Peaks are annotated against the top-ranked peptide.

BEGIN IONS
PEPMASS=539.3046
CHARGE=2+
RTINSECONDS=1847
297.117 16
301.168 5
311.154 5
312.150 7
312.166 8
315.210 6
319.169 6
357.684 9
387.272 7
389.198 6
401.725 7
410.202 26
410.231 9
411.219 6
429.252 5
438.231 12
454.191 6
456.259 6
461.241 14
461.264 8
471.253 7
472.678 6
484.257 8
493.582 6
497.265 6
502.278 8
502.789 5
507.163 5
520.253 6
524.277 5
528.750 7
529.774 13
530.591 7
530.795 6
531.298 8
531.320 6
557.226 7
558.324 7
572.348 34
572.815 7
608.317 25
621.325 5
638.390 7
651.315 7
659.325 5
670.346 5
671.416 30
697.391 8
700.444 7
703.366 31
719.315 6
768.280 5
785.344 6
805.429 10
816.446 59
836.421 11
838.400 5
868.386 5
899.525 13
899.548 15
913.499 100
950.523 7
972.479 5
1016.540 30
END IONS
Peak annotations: 319.169 [y3]; 410.202 [y8-NH3^2+]; 461.241 [y5]; 530.795 [parent-NH3^2+]; 531.298 [parent-NH3^2+ M+1]; 608.317 [y6]; 836.421 [y8]
Leading candidate: KIDLFAASGR
Probability: 90%
Also possible: none in contention
Modifications: none
Explained intensity: 13%
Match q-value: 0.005
Protein match: Tryptophan halogenase (CCNA_02898, A0A0H3CA91)
Location: 419-428
Observed mass: 1076.595 Da
Order not shown by the fragments: K1-I2, D3-L4, S8-R10

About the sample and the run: Sample organism: Caulobacter vibrioides NA1000. Sample details: strain: NA1000; material: whole cells. The protease used was trypsin. Mass spectrometer used: timsTOF Pro.